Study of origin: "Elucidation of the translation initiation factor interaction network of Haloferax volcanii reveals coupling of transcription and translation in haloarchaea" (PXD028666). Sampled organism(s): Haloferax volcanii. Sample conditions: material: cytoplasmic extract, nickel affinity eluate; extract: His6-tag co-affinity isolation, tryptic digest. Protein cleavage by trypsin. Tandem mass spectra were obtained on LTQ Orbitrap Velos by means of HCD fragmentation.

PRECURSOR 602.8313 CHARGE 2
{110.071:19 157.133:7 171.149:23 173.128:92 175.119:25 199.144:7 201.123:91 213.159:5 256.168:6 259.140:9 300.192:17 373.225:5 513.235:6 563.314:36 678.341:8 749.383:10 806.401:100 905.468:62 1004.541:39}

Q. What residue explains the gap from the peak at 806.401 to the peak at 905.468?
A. Gap 99.067: valine (V), residue mass 99.068.

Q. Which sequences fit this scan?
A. TVVVGADSTVTR
Probability correct: 0.99
Alternative assignments: n/a

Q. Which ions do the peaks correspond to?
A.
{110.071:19[unassigned] 157.133:7[unassigned] 171.149:23[int VV-CO] 173.128:92[a2] 175.119:25[y1] 199.144:7[int VV] 201.123:91[b2] 213.159:5[unassigned] 256.168:6[int VVG] 259.140:9[y2-NH3] 300.192:17[b3] 373.225:5[unassigned] 513.235:6[unassigned] 563.314:36[y5] 678.341:8[y6] 749.383:10[y7] 806.401:100[y8] 905.468:62[y9] 1004.541:39[y10]}